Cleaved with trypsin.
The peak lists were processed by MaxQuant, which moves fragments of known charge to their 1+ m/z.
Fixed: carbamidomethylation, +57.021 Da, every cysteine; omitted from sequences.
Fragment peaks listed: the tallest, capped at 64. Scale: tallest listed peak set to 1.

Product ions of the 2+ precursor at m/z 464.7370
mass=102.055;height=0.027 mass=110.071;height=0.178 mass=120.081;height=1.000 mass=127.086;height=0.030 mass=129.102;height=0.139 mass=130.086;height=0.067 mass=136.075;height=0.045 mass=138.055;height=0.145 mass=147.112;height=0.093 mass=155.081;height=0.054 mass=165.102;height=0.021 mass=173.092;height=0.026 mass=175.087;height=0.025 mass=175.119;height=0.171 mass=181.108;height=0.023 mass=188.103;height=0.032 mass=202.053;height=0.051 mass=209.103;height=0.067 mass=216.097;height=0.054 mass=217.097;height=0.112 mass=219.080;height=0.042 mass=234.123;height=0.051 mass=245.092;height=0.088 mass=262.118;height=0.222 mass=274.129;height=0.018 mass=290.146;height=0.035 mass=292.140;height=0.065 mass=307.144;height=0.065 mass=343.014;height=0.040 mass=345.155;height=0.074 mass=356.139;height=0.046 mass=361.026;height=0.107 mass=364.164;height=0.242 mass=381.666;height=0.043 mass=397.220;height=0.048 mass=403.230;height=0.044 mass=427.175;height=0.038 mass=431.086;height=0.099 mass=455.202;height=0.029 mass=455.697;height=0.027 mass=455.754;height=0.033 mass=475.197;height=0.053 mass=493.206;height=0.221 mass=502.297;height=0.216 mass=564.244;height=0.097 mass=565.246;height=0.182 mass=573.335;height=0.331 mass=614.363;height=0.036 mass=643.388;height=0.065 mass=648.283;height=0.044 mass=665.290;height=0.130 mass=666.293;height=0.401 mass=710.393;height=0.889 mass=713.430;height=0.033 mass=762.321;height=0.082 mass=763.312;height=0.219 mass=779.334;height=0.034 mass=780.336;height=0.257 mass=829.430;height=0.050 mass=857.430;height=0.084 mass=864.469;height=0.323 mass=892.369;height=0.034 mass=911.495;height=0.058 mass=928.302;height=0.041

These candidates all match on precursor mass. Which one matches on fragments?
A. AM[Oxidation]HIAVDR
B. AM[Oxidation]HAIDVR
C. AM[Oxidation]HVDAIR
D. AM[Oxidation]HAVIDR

D, sequence AM[Oxidation]HAVIDR. Matching the b and y ions to the spectrum gives 7 for A, 8 for B, 7 for C and 10 for D.

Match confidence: high, 99%
Peak labels: 710.393 y6 | 573.335 y5 | 502.297 y4 | 110.071 imm(H) | 175.119 y1 | 857.430 y7 | 292.140 b3-CH4SO | 155.081 b2-CH4SO | 356.139 b3 | 403.230 y3 | 219.080 b2 | 427.175 b4 | 290.146 y2